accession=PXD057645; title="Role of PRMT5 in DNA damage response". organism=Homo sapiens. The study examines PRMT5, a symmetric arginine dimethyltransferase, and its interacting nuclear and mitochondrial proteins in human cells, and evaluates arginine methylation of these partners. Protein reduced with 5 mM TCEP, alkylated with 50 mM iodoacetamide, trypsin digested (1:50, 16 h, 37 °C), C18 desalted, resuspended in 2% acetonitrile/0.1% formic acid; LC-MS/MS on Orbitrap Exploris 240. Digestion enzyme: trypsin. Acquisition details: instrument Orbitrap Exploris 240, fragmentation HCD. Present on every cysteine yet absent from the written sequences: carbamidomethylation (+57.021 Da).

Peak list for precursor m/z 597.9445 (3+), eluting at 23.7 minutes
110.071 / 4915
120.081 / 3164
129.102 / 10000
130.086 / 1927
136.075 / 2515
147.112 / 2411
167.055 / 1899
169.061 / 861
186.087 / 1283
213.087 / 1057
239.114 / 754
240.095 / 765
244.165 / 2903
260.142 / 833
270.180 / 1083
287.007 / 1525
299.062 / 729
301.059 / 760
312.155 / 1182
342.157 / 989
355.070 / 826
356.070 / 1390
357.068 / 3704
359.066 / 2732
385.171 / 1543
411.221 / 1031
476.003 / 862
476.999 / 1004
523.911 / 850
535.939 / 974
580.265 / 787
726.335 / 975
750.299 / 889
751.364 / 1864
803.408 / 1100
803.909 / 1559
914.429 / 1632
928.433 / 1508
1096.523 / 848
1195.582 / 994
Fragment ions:
110.071,imm H
120.081,imm F
129.102,y1-H2O
130.086,y1-NH3
136.075,imm Y
147.112,y1
342.157,b3
750.299,b6
751.364,y6
914.429,y7
Putative peptide: FGHTFCKYSEEMKK (0.90)
Formula: C80H118N20O23S2
Error: -0.2 ppm
Matched intensity: 44%
Source protein: Transcriptional activator protein Pur-alpha (PURA, Q00577)
Protein's organism: Homo sapiens
Measured neutral mass: 1790.812 Da